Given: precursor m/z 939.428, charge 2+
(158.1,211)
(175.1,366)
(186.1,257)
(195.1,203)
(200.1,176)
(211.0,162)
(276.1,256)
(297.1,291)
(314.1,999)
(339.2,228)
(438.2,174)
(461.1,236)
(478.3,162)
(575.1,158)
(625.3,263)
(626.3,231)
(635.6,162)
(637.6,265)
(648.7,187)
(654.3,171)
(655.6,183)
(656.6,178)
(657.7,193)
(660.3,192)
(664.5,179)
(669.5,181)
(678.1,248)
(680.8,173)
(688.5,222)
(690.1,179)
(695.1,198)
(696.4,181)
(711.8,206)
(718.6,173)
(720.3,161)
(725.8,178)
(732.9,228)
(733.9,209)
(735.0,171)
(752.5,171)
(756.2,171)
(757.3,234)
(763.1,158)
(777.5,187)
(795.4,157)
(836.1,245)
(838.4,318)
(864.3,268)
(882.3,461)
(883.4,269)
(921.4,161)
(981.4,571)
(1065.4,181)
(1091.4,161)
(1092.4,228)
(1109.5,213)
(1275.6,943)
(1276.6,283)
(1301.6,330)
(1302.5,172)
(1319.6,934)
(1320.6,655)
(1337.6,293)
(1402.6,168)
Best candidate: NAQM[+15.9949]PLQVSTS[+79.9663]FTTTR
ID confidence: possible
Alternatives: NAQM[+15.9949]PLQVST[+79.9663]SFTTTR [unlikely]; NAQM[+15.9949]PLQVS[+79.9663]TSFTTTR [unlikely]
Too few site-determining ions to place the modification firmly.
Protein's organism: Arabidopsis thaliana
Observed mass: 1876.841 Da
Matched peaks (top candidate):
y1 175.1
y2 276.1
y4 478.3
y5 625.3
y11 1320.6
b2 186.1
b3 314.1
b4 461.1
y7-H3PO4 795.4
y9-H3PO4 981.4
y10-H3PO4 1109.5
y12-H3PO4 1319.6
b3-NH3 297.1
b6-NH3 654.3
a2 or y1-NH3 158.1
y15++ or y8-H3PO4 882.3

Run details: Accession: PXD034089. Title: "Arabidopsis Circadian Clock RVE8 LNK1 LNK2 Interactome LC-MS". Biological source: Arabidopsis thaliana. Experimental condition: material: seedlings; medium: half-strength Murashige and Skoog agar with 1% sucrose; setting: 12 h light:12 h dark, 22 °C; treatment: LNK2-HFC bait; genotype: LNK2-HFC in lnk quadruple mutant; time: ZT9. Spectrometer: Orbitrap Fusion Lumos. Fragment m/z values are accurate only to about 0.5.